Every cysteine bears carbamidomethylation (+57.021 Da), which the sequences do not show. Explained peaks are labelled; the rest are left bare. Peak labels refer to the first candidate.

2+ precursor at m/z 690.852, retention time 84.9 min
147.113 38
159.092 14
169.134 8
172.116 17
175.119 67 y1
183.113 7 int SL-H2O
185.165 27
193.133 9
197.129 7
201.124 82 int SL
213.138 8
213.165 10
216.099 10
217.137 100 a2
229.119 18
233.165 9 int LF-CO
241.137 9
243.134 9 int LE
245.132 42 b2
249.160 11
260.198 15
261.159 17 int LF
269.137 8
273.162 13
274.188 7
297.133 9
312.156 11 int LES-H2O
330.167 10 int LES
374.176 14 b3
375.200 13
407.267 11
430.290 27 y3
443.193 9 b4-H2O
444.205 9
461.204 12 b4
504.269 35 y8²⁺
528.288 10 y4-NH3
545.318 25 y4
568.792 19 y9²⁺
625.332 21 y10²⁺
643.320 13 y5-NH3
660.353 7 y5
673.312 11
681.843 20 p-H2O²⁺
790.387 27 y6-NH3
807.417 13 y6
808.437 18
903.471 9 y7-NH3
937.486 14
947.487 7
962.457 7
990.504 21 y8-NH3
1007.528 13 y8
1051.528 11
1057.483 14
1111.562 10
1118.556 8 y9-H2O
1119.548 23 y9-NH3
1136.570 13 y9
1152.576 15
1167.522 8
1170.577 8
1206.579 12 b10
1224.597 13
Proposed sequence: MLESLFDDVRR
Confidence: 0.99
Mods: none | Monoisotopic mass: 1379.6867 Da | Cleavages seen: 9 of 10 | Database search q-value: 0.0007 | From protein: Signal peptidase complex catalytic subunit SEC11 (692977, Q2F5L1) | Protein positions: 1-11 | Protein's organism: Bombyx mori | Neutral mass: 1379.689 Da

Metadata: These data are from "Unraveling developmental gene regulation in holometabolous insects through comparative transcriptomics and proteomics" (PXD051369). Biological source: Bombyx mori. Sample details: material: whole animal; time: pupa, day 3 post-pupation; stage: pupa. Proteins were proteolysed with trypsin. Setup: Orbitrap Exploris 480, HCD.